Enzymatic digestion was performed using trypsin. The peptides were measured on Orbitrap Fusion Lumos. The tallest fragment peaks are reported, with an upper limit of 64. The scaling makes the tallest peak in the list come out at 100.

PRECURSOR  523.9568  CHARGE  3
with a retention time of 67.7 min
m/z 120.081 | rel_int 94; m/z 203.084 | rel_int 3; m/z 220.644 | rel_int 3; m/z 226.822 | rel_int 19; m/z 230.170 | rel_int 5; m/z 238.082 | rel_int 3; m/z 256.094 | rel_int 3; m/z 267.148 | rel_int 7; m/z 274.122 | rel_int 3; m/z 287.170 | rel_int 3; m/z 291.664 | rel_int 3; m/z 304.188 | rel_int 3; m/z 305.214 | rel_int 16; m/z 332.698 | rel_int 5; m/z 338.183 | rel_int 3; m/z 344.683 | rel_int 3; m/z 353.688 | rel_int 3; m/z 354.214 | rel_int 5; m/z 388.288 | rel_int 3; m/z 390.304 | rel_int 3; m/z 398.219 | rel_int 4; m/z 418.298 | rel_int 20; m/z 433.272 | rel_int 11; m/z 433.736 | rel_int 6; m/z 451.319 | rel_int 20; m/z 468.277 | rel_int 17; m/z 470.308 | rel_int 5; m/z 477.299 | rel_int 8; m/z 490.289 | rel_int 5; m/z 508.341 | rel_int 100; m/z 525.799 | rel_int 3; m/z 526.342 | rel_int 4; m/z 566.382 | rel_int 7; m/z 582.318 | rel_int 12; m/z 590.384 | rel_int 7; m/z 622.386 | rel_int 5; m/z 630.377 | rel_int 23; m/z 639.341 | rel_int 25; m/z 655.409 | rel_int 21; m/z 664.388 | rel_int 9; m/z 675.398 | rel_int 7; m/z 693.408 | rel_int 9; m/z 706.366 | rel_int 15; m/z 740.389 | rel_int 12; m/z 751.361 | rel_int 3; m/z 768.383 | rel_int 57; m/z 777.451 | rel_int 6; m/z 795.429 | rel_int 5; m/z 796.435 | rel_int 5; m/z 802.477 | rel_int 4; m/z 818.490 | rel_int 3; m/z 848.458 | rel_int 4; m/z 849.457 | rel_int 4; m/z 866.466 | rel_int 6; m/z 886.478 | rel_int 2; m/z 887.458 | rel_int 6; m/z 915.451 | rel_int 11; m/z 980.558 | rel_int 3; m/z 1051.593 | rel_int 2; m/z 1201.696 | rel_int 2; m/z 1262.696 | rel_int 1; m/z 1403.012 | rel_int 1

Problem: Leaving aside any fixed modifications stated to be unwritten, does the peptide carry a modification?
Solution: Yep: a TMTpro tag on the N-terminus and a TMTpro tag on K8.

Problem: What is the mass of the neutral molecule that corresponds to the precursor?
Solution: 1568.849 Da, calculated as (m/z − 1.00728) × 3.

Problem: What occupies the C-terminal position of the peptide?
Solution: Lysine (K)

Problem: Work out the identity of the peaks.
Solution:
F immonium 120.081
whole tag 305.214
y1+ 451.319
b1+ 468.277
y2+ 508.341
b2+ 582.318
b3+ 639.341
y3+ 655.409
a4+ 740.389
b4-NH3+ 751.361
b4+ 768.383
y4+ 802.477
a5+ 887.458
b5+ 915.451

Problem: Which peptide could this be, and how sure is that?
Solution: (tmtpro)-YNGEFFGK(tmtpro)
Conf.: 99%
Other candidates: none

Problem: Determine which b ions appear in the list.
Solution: b1, b2, b3, b4 and b5.

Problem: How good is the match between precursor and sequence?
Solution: Calculation gives m/z 523.9568, hence an error of +0.1 ppm.

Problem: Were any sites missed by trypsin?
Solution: Missed sites: 0.

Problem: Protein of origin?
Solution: Fumarylacetoacetate hydrolase family protein (Bd0294, Q6MR07), residues 225 to 232.